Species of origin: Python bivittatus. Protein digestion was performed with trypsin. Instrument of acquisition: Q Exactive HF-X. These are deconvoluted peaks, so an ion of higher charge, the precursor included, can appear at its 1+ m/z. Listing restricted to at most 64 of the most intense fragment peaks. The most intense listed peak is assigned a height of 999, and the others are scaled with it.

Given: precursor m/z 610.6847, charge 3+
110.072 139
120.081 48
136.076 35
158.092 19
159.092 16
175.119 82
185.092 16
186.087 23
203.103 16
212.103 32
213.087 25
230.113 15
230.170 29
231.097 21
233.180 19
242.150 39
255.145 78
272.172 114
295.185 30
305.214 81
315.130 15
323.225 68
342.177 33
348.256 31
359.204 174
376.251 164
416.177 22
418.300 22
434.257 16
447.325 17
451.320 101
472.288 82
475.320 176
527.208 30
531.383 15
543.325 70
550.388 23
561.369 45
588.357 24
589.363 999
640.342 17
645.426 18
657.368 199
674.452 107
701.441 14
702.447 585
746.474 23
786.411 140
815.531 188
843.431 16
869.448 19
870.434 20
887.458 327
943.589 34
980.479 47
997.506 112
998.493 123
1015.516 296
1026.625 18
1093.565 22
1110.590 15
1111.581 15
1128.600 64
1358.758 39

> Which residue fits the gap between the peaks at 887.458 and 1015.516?
The difference is 128.058, which corresponds to glutamine (Q), residue mass 128.059.

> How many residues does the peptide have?
14 residues in total.

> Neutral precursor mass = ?
Result 1829.032 Da; calc: (m/z − 1.00728) × 3.

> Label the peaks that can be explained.
y1-NH3: 158.092
y1: 175.119
internal-SP: 185.092
internal-NA: 186.087
internal-TE-CO: 203.103
internal-QT-H2O: 212.103
internal-TE-H2O: 213.087
internal-QT: 230.113
internal-TE: 231.097
internal-LQ: 242.150
y2-NH3: 255.145
y2: 272.172
tag ion: 305.214
internal-ENA: 315.130
y3-NH3: 342.177
a1: 348.256
y3: 359.204
b1: 376.251
internal-TENA: 416.177
a2: 447.325
y4: 472.288
b2: 475.320
y5: 543.325
a3: 561.369
b3: 589.363
y6-NH3: 640.342
y6: 657.368
a4: 674.452
b4: 702.447
y7: 786.411
b5: 815.531
y8-H2O: 869.448
y8-NH3: 870.434
y8: 887.458
b6: 943.589
y9-H2O: 997.506
y9-NH3: 998.493
y9: 1015.516
b7-H2O: 1026.625
y10-H2O: 1110.590
y10-NH3: 1111.581
y10: 1128.600
b10: 1358.758

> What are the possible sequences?
(+304.21)-AVNILQTENALSPR
Reliability: 0.99